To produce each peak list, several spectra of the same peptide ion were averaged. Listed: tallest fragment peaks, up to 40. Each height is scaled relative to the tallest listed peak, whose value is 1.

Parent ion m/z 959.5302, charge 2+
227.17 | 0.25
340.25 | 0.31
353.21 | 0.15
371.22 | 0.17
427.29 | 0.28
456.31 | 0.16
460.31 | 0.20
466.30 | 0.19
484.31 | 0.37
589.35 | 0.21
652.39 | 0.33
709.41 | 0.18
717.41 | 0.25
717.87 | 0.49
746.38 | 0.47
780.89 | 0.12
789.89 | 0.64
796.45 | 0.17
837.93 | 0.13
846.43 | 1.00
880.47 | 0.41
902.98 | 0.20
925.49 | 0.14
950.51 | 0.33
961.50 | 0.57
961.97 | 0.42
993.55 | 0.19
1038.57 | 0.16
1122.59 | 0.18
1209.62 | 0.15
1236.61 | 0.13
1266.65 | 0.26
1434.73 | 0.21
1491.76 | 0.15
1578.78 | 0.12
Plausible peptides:
- ILLSGPAGSEIYQETLVK, very strong
Modified residues: none | Calculated mass: 1917.0459 Da | Explained intensity: 87% | Stretches of unproven order: P6-A7, T15-K18
Interpreted peaks:
227.17 | 0.25 [b2+]
340.25 | 0.31 [b3+]
353.21 | 0.15 [?]
371.22 | 0.17 [internal LLSG]
427.29 | 0.28 [b4+]
456.31 | 0.16 [a5+]
460.31 | 0.20 [y4+]
466.30 | 0.19 [b5-H2O+]
484.31 | 0.37 [b5+]
589.35 | 0.21 [y5+]
652.39 | 0.33 [b7+]
709.41 | 0.18 [b8+]
717.41 | 0.25 [y6+]
717.87 | 0.49 [y13++]
746.38 | 0.47 [y14++]
780.89 | 0.12 [y15-H2O++]
789.89 | 0.64 [y15++]
796.45 | 0.17 [b9+]
837.93 | 0.13 [y16-NH3++]
846.43 | 1.00 [y16++]
880.47 | 0.41 [y7+]
902.98 | 0.20 [y17++]
925.49 | 0.14 [b10+]
950.51 | 0.33 [precursor-H2O++]
961.50 | 0.57 [?]
961.97 | 0.42 [?]
993.55 | 0.19 [y8+]
1038.57 | 0.16 [b11+]
1122.59 | 0.18 [y9+]
1209.62 | 0.15 [y10+]
1236.61 | 0.13 [?]
1266.65 | 0.26 [y11+]
1434.73 | 0.21 [y13+]
1491.76 | 0.15 [y14+]
1578.78 | 0.12 [y15+]

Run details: Organism of origin: Zea mays. How were the ions fragmented? By CID.